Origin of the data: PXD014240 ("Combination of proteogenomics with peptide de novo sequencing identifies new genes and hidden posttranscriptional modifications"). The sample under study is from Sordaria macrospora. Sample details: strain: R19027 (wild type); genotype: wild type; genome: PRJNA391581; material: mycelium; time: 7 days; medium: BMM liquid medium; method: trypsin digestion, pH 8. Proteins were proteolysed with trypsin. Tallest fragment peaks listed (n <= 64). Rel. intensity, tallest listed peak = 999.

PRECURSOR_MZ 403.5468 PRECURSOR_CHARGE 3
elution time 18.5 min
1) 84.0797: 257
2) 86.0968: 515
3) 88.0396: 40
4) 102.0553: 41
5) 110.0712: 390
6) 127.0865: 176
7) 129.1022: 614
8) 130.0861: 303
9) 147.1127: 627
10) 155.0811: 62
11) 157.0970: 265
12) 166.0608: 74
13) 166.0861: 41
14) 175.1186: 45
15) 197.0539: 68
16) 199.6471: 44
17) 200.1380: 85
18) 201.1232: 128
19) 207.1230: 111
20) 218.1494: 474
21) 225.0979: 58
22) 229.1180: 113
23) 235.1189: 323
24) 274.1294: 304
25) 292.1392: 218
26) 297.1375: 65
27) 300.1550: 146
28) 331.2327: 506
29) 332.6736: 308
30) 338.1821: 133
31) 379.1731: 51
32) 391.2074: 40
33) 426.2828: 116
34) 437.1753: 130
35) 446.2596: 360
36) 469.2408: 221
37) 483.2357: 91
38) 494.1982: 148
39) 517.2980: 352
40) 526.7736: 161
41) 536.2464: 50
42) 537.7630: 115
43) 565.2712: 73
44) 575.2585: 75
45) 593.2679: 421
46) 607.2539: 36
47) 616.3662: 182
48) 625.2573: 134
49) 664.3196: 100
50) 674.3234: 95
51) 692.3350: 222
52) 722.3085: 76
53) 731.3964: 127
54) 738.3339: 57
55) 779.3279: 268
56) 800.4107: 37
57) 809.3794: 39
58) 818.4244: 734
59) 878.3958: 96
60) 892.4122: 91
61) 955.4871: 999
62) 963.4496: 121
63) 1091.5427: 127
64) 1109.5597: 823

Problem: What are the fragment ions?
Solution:
mz,ion
147.1127,y1
218.1494,y2
331.2327,y3
446.2596,y4
517.2980,y5
616.3662,y6
731.3964,y7
818.4244,y8
955.4871,y9
526.7736,y10 2+
1109.5597,y11
157.0970,b2
391.2074,b4
593.2679,b6
297.1375,b6 2+
692.3350,b7
878.3958,b9
130.0861,y1-NH3
200.1380,y2-H2O
201.1232,y2-NH3
800.4107,y8-H2O
469.2408,y9-H2O 2+
1091.5427,y11-H2O
575.2585,b6-H2O
674.3234,b7-H2O
129.1022,a2
565.2712,a6
127.0865,int GP-CO
155.0811,int GP
207.1230,int PH-CO
225.0979,int HS
229.1180,int DL
235.1189,int PH
292.1392,int GPH
300.1550,int ADL
379.1731,int GPHS
437.1753,int PHSD
536.2464,int PHSDV
84.0797,imm. K-NH3
86.0968,imm. L/I
88.0396,imm. D
110.0712,imm. H

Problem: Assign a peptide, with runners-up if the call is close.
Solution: VGPHSDVADLAK [99%]

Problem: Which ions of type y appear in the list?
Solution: y1, y2, y3, y4, y5, y6, y7, y8, y9, y10 and y11.